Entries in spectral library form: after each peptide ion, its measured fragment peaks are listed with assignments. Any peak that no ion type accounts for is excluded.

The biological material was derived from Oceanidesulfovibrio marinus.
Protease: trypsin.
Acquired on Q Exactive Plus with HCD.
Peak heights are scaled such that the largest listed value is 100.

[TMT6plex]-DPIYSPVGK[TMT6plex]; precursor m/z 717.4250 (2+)
136.076	5	imm Y
183.149	5	int PI-CO
185.092	4	int SP
211.143	4	int PI
230.170	49	cleaved tag
315.212	2	y4 2+
345.196	100	b1
374.207	2	int PIY
376.275	38	y1
433.296	21	y2
442.250	4	b2
527.336	6	a3
545.330	3	y8 2+
555.333	12	b3
629.417	34	y4
708.421	5	p-H2O 2+
787.418	2	b5-H2O
805.426	14	b5
879.512	16	y6
992.598	2	y7
1001.547	2	b7
1089.649	41	y8
Match confidence: 0.99

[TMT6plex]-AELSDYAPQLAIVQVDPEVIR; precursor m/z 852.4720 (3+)
101.071	2	imm Q
136.076	13	imm Y
157.134	2	int LA-CO
175.119	9	y1
185.128	3	int LA
185.165	2	int IV-CO
198.123	6	int PQ-CO
213.159	2	int IV
226.118	86	int PQ
227.104	2	int PE
228.134	7	int VQ
230.170	3	cleaved tag
288.202	5	y2
297.155	4	int APQ
326.171	2	int PEV
339.202	31	int PQL
341.218	2	int IVQ
387.271	5	y3
410.239	24	int APQL
430.250	3	b2
469.259	2	y8-H2O 2+
523.323	4	int PQLAI
543.332	2	b3
596.340	2	y5-NH3
613.366	86	y5
630.367	2	b4
728.393	16	y6
745.393	20	b5
827.462	13	y7
880.457	2	a6
908.456	21	b6
937.505	2	y8-H2O
938.497	3	y8-NH3
951.500	3	a7
955.520	23	y8
961.481	2	b7-H2O
979.493	100	b7
1054.589	28	y9
1167.673	12	y10
1204.605	9	b9
1238.710	9	y11
1351.795	3	y12
1388.725	3	b11
Match confidence: 0.99

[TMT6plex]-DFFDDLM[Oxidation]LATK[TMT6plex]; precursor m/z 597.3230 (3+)
120.081	100	imm F
230.170	38	cleaved tag
345.195	14	b1
376.275	53	y1
477.322	40	y2
530.349	8	y3-H2O
548.360	32	y3
661.444	17	y4
869.387	41	b5
982.469	18	b6
1129.506	7	b7
Match confidence: 0.99